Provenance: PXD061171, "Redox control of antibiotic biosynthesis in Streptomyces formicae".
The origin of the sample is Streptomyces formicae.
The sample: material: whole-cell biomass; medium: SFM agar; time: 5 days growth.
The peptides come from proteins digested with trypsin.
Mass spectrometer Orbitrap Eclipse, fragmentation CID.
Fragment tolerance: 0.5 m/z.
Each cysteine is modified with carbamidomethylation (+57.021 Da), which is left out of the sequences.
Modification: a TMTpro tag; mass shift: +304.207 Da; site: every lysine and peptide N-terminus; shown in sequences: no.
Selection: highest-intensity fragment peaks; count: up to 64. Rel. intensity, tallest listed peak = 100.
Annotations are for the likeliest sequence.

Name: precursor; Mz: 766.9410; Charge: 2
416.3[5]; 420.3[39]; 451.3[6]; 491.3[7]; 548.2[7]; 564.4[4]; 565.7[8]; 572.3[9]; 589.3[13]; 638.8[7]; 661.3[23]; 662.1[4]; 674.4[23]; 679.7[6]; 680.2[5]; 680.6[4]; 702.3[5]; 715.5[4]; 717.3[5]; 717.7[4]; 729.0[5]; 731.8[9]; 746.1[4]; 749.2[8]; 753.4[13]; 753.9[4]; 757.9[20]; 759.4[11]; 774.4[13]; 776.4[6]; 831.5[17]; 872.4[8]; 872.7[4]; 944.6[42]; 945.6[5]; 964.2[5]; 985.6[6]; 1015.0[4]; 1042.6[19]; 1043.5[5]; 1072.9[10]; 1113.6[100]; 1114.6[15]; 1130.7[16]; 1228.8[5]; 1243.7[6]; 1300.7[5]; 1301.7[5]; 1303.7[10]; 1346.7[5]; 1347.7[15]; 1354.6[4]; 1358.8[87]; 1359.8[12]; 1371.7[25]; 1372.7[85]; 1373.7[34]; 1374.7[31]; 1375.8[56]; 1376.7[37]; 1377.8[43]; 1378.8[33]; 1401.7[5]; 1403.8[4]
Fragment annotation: 589.3 (y4), 759.4 (y6 +GI), 985.6 (y8 +LL), 1042.6 (y9 +G), 1113.6 (y10 +A), 420.3 (b1 +D), 491.3 (b2 +A), 548.2 (b3 +G), 661.3 (b4 +L), 774.4 (b5 +L), 831.5 (b6 +G), 944.6 (b7 +I), 1130.7 (b8 +W), 1243.7 (b9 +L), 1358.8 (b10 +D), 572.3 (y4-NH3), 757.9 (p-H2O 2+), 945.6 (b7 isotope), 1043.5 (y9 isotope), 1114.6 (y10 isotope), 1359.8 (b10 isotope)
Ranked matches:
#1 DAGLLGIWLDR | 0.99
Formula: C64[13C]7H114N16[15N]2O19
Calculated mass: 1531.8683 Da
Mass error: -0.6 ppm
Intensity explained: 45%
Protein: FMN hydrolase, 5-Amino-6-(5'-phosphoribitylamino)uracil phosphatase (KY5_5726, A0A291QGY6)
Protein positions: 195-205
Observed mass: 1531.867 Da
Order not shown by the fragments: none